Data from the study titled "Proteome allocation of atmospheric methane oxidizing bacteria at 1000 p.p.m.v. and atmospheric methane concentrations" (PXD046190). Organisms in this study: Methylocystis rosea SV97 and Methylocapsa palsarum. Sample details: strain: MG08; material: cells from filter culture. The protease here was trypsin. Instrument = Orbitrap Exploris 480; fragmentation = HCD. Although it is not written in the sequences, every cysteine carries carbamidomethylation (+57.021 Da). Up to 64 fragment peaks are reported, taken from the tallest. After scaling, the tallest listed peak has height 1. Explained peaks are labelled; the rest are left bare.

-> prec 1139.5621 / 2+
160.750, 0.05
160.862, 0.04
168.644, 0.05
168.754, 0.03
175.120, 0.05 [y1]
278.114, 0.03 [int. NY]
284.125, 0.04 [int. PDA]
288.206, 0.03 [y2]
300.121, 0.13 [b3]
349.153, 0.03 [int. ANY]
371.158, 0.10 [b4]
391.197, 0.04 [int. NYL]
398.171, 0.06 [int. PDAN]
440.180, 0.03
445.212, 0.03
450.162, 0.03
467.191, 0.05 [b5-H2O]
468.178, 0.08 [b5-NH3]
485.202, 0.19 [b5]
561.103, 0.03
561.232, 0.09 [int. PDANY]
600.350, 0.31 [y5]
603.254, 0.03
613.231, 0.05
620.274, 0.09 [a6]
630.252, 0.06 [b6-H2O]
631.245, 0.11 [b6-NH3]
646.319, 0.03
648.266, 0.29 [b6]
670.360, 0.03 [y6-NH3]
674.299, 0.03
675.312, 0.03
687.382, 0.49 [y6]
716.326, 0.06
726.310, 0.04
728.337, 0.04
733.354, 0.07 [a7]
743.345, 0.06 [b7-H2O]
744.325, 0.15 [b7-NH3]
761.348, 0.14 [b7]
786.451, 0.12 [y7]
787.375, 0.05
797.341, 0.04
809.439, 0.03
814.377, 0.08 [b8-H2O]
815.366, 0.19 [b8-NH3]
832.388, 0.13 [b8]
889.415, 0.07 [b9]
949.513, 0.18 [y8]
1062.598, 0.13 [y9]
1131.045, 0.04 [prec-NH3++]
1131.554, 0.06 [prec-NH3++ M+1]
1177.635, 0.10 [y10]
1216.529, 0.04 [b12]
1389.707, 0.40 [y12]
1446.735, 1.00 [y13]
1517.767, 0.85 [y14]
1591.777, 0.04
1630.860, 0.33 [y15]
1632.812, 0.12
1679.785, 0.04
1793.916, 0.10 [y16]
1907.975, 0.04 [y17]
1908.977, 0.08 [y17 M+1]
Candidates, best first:
#1 SPDANYLAGPDDIYVSPSQIR | secure
Chemical formula: C100H152N26O35; Monoisotopic mass: 2277.0913 Da; Observed mass: 2277.110 Da; Order not fixed by the main ion series: S1-D3, P10-D11, P17-Q19